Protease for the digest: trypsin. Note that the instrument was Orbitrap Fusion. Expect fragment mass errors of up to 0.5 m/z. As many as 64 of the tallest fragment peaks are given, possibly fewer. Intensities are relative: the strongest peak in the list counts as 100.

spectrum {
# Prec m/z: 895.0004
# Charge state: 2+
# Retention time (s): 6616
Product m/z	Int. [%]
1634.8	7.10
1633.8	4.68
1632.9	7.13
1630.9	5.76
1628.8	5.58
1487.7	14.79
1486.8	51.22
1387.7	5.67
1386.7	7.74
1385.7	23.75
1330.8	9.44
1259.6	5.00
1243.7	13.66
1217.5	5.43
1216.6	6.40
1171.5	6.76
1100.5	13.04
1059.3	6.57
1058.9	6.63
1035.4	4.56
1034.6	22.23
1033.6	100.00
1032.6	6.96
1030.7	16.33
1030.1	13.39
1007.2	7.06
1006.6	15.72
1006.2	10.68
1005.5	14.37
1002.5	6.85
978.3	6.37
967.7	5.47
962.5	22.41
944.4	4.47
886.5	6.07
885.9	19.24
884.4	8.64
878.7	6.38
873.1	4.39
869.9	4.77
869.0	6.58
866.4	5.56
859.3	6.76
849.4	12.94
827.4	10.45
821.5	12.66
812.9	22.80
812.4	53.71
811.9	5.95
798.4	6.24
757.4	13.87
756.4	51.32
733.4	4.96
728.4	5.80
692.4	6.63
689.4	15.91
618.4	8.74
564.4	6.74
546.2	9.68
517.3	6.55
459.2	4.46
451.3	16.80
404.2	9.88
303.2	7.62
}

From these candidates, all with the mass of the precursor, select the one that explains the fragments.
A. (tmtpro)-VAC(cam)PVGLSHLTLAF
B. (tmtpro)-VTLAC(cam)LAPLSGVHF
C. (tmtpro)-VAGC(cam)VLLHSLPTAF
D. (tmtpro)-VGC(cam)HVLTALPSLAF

Candidate B. Matched ions (b and y): 5 for A, 19 for B, 5 for C and 3 for D.

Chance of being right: 99%
Peak assignments:
* 1033.6 = b7
* 812.4 = b13^2
* 756.4 = y7
* 1486.8 = b12
* 1385.7 = y13
* 962.5 = b6
* 1034.6 = b7 isotope
* 885.9 = precursor-H2O^2
* 689.4 = b4
* 1487.7 = b12 isotope
* 1005.5 = a7
* 757.4 = y7 isotope
* 1243.7 = b9
* 1100.5 = y10
* 849.4 = b5
* 821.5 = a5
* 827.4 = y8
* 404.2 = b1
* 546.2 = y5
* 1330.8 = b10
* 618.4 = b3
* 1386.7 = y13 isotope
* 303.2 = y2
* 1171.5 = y11
* 1387.7 = b11
* 944.4 = b6-H2O
* 459.2 = y4